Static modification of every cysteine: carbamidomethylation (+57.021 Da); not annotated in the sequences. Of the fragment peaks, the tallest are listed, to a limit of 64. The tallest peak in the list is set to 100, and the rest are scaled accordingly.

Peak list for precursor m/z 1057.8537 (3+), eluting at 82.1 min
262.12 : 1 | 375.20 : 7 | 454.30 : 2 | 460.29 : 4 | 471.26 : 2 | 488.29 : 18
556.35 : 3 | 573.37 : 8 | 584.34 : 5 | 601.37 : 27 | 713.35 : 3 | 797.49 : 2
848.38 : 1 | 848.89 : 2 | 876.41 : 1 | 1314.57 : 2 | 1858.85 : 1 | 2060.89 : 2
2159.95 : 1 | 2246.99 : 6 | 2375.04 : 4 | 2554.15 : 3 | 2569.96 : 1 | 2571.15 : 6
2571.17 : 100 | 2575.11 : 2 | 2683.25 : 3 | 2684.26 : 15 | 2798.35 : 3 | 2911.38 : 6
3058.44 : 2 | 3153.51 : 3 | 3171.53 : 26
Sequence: IFNLLPVQSVSDYPQGVEDEQECLHVR [probable]
Mods: only the fixed ones; Formula: C139H215N37O46S; Precursor error: +1.6 ppm; Bond coverage: 12 of 26; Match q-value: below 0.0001
Assigned peaks:
262.12	FN internal
375.20	b3
460.29	a4
471.26	b4-NH3
488.29	b4
573.37	a5
584.34	b5-NH3
601.37	b5
797.49	b7
848.38	y14^2
848.89	y14^2+i
1314.57	y10
1858.85	y15
2060.89	y17
2159.95	y18
2246.99	y19
2375.04	y20
2554.15	y22-NH3
2571.17	y22
2684.26	y23
2911.38	y25
3058.44	y26
3171.53	parent

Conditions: Proteolysis: trypsin. The instrument used was timsTOF Pro.